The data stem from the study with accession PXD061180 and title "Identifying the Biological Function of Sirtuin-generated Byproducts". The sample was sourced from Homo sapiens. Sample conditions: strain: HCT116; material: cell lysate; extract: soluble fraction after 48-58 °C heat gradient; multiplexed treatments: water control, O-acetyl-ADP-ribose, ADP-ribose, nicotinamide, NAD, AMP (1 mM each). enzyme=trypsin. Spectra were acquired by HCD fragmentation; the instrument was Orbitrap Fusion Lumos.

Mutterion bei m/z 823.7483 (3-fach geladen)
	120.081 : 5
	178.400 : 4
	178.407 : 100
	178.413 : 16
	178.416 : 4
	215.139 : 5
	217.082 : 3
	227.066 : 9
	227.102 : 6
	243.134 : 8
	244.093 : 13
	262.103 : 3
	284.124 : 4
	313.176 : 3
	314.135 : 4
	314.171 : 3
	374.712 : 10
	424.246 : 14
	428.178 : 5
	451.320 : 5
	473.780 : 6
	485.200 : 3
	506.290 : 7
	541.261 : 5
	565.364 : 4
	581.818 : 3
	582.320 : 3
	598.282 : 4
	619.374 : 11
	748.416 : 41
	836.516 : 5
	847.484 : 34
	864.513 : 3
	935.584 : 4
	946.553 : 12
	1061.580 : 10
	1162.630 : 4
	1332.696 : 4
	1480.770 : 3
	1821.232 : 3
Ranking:
* [+304.2071]-SNLEVVDTSTFGPESNILEN (good)
PTMs: a TMTpro tag on the N-terminus
Share of listed intensity explained: 42%
Bonds covered: 8 of 19
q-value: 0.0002
Organism: Homo sapiens
Precursor neutral mass: 2468.223 Da
Specificity: one end was not made by the enzyme
Order taken from the database: S1-N2, S9-L18, E19-N20
Assignments: 120.081 [imm(F)]; 244.093 [y2-H2O]; 262.103 [y2]; 284.124 [int. GPE]; 314.135 [int. PES]; 314.171 [int. VVD]; 428.178 [int. PESN]; 506.290 [b2]; 541.261 [int. PESNI]; 619.374 [b3]; 748.416 [b4]; 847.484 [b5]; 946.553 [b6]; 1061.580 [b7]; 1162.630 [b8]; 1332.696 [b10-H2O]